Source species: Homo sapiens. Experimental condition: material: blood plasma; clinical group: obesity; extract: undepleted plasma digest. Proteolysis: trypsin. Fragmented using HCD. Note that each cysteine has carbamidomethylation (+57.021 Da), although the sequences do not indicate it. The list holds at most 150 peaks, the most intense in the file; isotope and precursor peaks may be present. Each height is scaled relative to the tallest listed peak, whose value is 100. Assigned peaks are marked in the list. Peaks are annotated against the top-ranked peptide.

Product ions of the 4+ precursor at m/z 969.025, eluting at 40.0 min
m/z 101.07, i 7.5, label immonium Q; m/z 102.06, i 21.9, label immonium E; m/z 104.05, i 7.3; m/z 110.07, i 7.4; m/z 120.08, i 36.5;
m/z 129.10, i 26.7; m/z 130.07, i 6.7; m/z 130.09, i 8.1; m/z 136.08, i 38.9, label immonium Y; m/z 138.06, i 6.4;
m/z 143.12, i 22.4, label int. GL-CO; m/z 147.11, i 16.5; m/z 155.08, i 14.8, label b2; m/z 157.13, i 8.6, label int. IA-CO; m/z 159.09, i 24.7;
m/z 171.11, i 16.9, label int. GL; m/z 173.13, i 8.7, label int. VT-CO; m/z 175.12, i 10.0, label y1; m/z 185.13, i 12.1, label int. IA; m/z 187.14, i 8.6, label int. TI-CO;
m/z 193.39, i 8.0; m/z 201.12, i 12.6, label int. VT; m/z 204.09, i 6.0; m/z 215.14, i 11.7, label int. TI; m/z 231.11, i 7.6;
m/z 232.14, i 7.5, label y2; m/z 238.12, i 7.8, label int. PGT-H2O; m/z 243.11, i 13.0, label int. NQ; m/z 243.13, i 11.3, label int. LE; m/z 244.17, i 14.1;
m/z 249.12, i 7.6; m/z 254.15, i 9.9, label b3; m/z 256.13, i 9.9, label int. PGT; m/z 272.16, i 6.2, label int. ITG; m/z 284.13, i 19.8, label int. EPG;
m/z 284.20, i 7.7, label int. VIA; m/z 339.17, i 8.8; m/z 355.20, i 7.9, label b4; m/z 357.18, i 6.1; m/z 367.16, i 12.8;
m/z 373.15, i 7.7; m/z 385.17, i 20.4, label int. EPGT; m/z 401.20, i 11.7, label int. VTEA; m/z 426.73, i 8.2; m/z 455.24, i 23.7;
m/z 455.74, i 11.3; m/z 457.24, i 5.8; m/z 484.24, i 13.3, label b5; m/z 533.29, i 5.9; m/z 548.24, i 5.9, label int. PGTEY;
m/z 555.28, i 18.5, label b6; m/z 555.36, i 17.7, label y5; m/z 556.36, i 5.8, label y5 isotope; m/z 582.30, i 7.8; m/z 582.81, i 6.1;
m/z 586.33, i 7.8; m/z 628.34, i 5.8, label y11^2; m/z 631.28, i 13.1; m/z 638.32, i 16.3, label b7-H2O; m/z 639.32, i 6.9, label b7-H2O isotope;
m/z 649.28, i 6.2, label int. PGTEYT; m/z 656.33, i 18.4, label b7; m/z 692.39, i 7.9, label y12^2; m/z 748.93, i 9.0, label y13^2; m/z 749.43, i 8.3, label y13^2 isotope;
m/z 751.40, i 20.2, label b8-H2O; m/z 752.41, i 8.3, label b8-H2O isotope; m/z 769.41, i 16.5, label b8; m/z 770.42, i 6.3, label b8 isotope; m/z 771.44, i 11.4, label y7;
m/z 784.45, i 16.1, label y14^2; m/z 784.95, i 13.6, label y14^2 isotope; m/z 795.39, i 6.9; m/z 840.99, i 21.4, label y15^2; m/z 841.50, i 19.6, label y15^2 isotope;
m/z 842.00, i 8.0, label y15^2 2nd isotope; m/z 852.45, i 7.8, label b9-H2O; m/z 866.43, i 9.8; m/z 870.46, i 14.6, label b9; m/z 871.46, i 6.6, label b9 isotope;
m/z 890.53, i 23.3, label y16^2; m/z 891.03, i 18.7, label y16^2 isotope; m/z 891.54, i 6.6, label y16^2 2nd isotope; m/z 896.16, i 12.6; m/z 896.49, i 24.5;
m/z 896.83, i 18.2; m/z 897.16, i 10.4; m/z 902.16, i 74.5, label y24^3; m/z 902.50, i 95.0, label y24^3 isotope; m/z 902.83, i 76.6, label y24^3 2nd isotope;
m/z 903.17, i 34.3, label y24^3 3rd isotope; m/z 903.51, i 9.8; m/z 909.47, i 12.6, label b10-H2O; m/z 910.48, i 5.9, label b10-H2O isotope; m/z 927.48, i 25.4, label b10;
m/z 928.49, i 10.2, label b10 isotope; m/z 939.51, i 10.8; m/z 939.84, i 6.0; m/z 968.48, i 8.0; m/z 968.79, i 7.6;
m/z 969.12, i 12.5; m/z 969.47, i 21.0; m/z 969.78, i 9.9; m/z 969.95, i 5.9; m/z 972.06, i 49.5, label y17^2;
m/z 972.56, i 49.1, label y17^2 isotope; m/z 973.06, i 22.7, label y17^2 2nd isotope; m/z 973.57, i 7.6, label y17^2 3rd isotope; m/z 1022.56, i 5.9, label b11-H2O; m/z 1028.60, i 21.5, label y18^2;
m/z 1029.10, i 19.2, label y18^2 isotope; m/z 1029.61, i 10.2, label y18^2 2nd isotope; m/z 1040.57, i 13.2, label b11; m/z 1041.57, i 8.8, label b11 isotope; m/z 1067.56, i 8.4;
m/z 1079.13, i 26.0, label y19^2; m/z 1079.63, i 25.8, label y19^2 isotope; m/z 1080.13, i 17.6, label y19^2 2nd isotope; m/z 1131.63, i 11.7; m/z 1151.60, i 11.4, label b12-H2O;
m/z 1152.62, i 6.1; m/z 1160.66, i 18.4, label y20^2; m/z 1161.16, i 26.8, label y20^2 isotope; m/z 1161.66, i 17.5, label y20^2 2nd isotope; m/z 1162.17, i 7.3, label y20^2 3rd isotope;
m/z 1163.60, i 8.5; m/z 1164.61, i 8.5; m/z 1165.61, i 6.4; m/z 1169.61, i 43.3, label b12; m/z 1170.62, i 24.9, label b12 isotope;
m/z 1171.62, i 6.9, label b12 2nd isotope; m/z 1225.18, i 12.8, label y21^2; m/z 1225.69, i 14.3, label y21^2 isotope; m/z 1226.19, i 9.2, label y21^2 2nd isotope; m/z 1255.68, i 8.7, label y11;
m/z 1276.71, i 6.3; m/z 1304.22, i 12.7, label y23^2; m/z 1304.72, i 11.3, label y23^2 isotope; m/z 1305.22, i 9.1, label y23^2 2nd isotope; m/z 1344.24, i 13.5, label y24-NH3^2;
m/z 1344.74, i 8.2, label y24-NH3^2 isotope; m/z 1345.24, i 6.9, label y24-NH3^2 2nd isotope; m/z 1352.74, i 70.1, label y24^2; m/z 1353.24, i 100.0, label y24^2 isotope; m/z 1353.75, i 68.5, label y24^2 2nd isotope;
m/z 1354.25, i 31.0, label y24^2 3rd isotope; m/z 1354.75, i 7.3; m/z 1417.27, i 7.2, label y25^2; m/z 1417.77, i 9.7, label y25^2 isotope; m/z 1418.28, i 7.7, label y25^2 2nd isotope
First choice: PGVTEATITGLEPGTEYTIYVIALKNNQKSEPLIGR [0.99]
Mods: none
Calculated monoisotopic mass: 3872.0571 Da
Matched intensity: 77%
Cleavages seen: 27 of 35
From protein: Fibronectin (FN1, P02751)
Position in protein: 2044-2079
Organism: Homo sapiens
Observed mass: 3872.071 Da
Residues whose order the peaks leave open: P1-G2, G14-T15, N26-K29, S30-E31, P32-I34